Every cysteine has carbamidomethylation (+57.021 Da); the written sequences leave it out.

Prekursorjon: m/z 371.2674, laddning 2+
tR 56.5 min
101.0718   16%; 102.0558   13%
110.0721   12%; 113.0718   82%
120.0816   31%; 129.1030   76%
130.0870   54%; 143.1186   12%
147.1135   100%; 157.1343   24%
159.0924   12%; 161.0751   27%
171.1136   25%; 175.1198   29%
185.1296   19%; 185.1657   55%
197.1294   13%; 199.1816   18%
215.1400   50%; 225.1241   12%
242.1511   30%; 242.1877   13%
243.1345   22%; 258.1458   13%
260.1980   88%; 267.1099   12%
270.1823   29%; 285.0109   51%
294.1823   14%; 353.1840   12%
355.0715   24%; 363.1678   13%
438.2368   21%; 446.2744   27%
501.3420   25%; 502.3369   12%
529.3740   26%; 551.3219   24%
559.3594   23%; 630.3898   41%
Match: LGLVVIK 85%
Modified residues: none
Bond coverage: 3 of 6
Protein: Transcription elongation factor SPT6 (SPT6, Q3MNT0)
Protein's organism: Candida albicans
Measured neutral mass: 740.520 Da
Peak annotations:
mz,ion
129.1030,y1-18
130.0870,y1-17
143.1186,a2
147.1135,y1
171.1136,b2
242.1877,y2-18
260.1980,y2
270.1823,internal GLV

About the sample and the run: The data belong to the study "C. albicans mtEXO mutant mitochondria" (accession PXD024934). Sample from Candida albicans. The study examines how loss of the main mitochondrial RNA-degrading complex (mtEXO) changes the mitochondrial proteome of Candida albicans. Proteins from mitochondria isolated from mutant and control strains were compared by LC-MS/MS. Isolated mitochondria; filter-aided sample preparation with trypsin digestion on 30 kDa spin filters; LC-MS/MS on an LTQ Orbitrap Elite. Enzyme: trypsin. Run on LTQ Orbitrap Elite, fragmented with HCD.